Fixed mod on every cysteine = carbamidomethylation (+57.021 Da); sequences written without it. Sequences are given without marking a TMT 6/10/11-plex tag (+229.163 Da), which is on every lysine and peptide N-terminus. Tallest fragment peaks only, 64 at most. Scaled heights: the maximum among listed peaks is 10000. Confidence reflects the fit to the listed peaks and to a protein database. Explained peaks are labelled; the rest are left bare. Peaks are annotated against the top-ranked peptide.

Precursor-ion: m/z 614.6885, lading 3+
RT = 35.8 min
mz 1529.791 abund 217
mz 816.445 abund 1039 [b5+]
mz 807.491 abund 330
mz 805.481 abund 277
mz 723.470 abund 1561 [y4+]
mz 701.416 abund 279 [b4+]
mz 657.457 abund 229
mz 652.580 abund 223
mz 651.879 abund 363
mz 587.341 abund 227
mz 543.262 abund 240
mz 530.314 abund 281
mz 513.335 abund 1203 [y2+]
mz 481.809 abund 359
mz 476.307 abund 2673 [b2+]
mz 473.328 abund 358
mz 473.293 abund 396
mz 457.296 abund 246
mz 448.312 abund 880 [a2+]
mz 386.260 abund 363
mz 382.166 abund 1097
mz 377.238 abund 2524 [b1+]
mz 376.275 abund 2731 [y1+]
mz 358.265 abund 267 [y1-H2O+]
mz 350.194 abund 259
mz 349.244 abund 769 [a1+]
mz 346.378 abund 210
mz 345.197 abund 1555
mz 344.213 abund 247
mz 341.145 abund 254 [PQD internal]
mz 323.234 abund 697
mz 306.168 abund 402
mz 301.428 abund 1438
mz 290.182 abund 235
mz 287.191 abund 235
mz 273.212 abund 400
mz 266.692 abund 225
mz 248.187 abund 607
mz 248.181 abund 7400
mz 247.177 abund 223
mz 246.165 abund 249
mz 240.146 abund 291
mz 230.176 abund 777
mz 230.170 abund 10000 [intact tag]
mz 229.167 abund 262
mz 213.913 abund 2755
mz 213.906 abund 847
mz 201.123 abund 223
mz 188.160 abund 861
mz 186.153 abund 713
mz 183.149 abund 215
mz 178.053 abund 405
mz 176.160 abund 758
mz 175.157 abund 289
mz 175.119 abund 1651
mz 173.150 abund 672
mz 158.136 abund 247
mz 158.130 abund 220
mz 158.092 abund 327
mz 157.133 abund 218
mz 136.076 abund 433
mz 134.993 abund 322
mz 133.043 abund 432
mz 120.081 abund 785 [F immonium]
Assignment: FVPQDM(+15.99)RPLHK (prob. 99%)
Modifications: oxidation on M6 | Molecular formula: C78[13C]8H138N20[15N]2O20S | Error: +2.7 ppm | Share of listed intensity explained: 43% | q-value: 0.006 | Source protein: Dedicator of cytokinesis protein 4 (Dock4, P59764) | Protein positions: 1573-1583

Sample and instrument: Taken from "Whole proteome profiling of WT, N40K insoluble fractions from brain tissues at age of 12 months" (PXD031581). The biological material was derived from Mus musculus. Sample details: run type: fraction series; material: hippocampus; time: 12 months of age; extract: RIPA-insoluble fraction (8 M urea, 2% SDS); tmt mix: wild type and N40K transgenic; fraction: 28. Protease: trypsin. Fragmentation by HCD; spectra measured on Q Exactive HF.